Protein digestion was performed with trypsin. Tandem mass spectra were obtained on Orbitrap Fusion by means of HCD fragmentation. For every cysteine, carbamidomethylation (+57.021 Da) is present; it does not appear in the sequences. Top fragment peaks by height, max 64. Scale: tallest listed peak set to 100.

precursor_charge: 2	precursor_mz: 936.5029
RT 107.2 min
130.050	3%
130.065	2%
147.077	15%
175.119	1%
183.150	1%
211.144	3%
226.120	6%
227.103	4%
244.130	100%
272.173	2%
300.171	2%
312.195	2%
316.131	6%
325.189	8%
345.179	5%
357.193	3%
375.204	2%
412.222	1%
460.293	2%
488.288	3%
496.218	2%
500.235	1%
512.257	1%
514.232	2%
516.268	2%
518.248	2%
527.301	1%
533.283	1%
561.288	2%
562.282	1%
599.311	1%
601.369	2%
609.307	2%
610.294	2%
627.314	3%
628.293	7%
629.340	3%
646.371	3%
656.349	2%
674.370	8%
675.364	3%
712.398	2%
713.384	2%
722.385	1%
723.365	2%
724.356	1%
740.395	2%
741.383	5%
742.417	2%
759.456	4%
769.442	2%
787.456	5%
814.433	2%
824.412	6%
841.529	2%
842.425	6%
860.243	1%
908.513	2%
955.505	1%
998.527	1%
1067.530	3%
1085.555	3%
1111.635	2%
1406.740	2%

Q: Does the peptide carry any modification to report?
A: No, none.

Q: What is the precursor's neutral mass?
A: It comes to 1870.991 Da, via (m/z − 1.00728) × 2.

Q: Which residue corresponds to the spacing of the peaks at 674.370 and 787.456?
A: The match is leucine or isoleucine (L/I): gap 113.086, residue mass 113.084.

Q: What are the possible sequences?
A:
#1 IWGLGFLPQVSTDLTPQ (secure, 99%)

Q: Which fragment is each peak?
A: {"130.050": "y1-NH3", "147.077": "y1", "183.150": "int LP-CO", "211.144": "int LP", "226.120": "y2-H2O", "227.103": "y2-NH3", "244.130": "y2", "300.171": "b2", "312.195": "int LTP", "325.189": "int PQV", "345.179": "y3", "357.193": "b3", "375.204": "int GLGF", "412.222": "int PQVS", "527.301": "b5", "628.293": "int PQVSTD", "646.371": "a6", "674.370": "b6", "759.456": "a7", "769.442": "b7-H2O", "787.456": "b7", "842.425": "y8-H2O", "1085.555": "y10", "1111.635": "b10"}

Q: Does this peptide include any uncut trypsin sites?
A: No missed cleavages.

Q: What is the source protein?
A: DnaJ homolog subfamily C member 10 (DNAJC10, Q8IXB1), residues 662 to 678.

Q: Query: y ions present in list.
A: y1, y2, y3 and y10.